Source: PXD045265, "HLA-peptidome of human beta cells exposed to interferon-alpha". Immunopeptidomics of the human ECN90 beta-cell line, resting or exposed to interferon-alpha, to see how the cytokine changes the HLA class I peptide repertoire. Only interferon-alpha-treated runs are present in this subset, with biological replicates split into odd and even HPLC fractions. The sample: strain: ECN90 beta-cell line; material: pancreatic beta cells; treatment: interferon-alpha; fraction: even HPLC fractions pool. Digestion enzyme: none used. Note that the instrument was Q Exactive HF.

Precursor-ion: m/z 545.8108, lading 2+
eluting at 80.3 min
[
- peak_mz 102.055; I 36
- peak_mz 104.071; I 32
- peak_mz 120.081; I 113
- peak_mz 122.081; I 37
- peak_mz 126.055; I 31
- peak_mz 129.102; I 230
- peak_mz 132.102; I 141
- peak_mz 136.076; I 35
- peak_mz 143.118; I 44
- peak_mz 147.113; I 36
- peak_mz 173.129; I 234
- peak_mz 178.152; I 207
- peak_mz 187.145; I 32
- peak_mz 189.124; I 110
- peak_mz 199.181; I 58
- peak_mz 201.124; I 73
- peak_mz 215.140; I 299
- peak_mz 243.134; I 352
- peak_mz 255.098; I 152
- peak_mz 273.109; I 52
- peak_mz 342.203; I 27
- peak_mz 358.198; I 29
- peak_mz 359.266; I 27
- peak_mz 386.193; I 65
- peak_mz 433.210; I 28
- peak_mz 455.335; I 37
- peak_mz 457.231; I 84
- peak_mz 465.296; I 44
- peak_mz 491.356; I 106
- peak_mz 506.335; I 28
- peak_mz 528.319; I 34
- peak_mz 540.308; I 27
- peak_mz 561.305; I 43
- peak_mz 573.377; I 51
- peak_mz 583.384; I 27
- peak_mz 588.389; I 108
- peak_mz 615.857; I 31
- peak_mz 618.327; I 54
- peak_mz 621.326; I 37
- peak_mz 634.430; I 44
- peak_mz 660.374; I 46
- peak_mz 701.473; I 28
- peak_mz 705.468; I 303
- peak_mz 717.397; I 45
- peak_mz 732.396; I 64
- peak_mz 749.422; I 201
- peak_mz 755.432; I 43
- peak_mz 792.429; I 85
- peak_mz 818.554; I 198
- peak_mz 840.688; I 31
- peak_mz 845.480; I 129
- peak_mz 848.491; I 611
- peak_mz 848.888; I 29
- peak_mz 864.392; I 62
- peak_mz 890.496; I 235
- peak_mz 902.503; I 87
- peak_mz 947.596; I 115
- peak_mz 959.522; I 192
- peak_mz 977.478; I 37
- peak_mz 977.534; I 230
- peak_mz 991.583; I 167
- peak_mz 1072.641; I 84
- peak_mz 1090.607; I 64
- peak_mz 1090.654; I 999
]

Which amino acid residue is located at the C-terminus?
Leucine or isoleucine, i.e. L/I.

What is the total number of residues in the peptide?
10 residues long.

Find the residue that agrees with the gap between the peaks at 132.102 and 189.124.
For a gap of 57.022, the match is glycine (G), with residue mass 57.021.

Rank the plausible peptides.
1) LEVKIGDFGL (prob. 0.99)

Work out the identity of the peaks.
132.102 y1; 189.124 y2; 621.326 y6; 749.422 y7; 848.491 y8; 977.534 y9; 243.134 b2; 342.203 b3; 583.384 b5; 755.432 b7; 902.503 b8; 959.522 b9; 433.210 y4-H2O; 732.396 y7-NH3; 215.140 a2; 102.055 immonium E; 120.081 immonium F

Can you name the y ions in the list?
y1, y2, y6, y7, y8 and y9.

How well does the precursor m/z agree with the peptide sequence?
Since the calculated m/z is 545.8108, the error works out to 0.0 ppm.

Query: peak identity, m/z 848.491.
That's y8 at m/z 848.491, in other words the last 8 residues (VKIGDFGL), charge 1+.